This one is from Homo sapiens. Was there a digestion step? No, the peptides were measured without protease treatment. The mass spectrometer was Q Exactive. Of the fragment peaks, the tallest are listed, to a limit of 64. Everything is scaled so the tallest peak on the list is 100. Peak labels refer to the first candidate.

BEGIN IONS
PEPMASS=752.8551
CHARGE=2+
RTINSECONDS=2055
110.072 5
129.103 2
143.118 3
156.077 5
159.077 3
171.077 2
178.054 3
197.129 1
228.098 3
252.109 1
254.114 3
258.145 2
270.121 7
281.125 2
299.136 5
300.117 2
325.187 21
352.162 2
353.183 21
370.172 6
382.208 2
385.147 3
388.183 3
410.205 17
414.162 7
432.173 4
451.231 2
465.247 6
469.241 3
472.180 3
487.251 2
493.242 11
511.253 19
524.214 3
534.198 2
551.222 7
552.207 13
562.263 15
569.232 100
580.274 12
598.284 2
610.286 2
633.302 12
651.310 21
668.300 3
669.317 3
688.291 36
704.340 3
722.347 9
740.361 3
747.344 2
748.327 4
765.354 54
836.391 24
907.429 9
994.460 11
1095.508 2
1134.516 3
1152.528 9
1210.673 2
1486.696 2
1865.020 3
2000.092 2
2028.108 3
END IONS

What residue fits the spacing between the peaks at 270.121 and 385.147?
For a gap of 115.026, the match is aspartate (D), with residue mass 115.027.

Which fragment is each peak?
imm. H = 110.072; y1 = 156.077; internal-GT = 159.077; internal-PV = 197.129; y2-H2O = 252.109; b3 = 254.114; internal-VGT = 258.145; y2 = 270.121; internal-PSD = 300.117; a4 = 325.187; b4 = 353.183; a5 = 382.208; y3 = 385.147; b5 = 410.205; internal-PSDN = 414.162; y4 = 472.180; b6-H2O = 493.242; b6 = 511.253; y5-H2O = 551.222; y5-NH3 = 552.207; y5 = 569.232; b7-H2O = 580.274; b7 = 598.284; internal-PVPSDN = 610.286; b8-H2O = 651.310; y6 = 668.300; b8 = 669.317; b9-H2O = 722.347; b9 = 740.361; y7-H2O = 747.344; y7-NH3 = 748.327; y7 = 765.354; y8 = 836.391; y9 = 907.429; y10 = 994.460; y11 = 1095.508; y12-H2O = 1134.516; y12 = 1152.528

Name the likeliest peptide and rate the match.
[-17.0265]-QAAVGTSAAPVPSDNH (99%)

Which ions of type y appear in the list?
y1, y2, y3, y4, y5, y6, y7, y8, y9, y10, y11 and y12.

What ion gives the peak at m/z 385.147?
m/z 385.147, ion y3, the last 3 residues (DNH), charge 1+.

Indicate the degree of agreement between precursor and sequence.
We calculate m/z 752.8550, so the error is +0.2 ppm.

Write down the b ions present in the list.
b3, b4, b5, b6, b7, b8 and b9.